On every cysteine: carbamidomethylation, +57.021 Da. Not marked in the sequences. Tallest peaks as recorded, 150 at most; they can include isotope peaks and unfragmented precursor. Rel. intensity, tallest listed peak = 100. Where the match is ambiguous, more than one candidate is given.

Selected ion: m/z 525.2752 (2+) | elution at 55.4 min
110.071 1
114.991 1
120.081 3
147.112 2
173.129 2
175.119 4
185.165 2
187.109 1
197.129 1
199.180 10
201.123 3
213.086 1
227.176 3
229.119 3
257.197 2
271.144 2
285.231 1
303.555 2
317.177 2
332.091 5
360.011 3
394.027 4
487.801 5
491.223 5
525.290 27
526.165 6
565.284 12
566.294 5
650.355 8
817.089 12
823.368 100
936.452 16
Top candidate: LLEEFWGR
Posterior probability: 0.99
PTMs: none
Calculated mass: 1048.5342 Da
Precursor error: +1.6 ppm
Backbone bonds with an ion: 4 of 7
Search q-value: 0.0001
Observed mass: 1048.536 Da
Order taken from the database: F5-G7
Identified fragments: {"175.119": "y1", "565.284": "y4", "823.368": "y6", "936.452": "y7", "227.176": "b2", "199.180": "a2", "120.081": "immonium F"}

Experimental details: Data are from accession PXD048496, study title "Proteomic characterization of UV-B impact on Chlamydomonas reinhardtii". The sample analysed here came from Chlamydomonas reinhardtii. Sample details: material: cells, membrane-enriched pellet; treatment: control (UV-B blocked); time: 16 h; medium: High Salt Medium. Digest: trypsin. The instrument was Q Exactive HF.